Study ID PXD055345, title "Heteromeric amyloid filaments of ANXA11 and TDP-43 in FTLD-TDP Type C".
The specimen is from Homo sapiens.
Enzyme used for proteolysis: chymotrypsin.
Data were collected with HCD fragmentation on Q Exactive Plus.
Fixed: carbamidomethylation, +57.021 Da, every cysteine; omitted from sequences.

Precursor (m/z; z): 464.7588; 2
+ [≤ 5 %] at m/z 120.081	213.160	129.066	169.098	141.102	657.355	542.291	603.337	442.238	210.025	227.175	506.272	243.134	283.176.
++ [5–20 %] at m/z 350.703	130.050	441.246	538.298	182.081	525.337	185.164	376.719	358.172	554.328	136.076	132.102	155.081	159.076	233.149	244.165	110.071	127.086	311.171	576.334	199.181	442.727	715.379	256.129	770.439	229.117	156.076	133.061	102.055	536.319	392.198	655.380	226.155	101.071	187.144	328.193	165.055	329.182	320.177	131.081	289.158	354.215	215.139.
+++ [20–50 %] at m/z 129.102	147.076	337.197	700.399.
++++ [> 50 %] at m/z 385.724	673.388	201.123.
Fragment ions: 132.102 = y1 +L, 233.149 = y2 +T, 576.334 = y6, 673.388 = y7 +P, 337.197 = y7 2+, 770.439 = y8 +P, 385.724 = y8 2+, 159.076 = b2 +TG, 256.129 = b3 +P, 215.139 = y2-H2O, 655.380 = y7-H2O, 328.193 = y7-H2O 2+, 376.719 = y8-H2O 2+, 131.081 = a2, 441.246 = internal PGTGK, 538.298 = internal PPGTGK, 542.291 = internal PGTGKT
Shortlist:
- TGPPGTGKTL (0.99)
Formula: C40H69N11O14; Monoisotopic mass: 927.5025 Da; Matched intensity: 40%; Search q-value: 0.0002; From protein: Mitochondrial inner membrane m-AAA protease component AFG3L2 (AFG3L2, Q9Y4W6); Location: 347-356; Organism: Homo sapiens; Order not fixed by the main ion series: T1-G2, G5-K8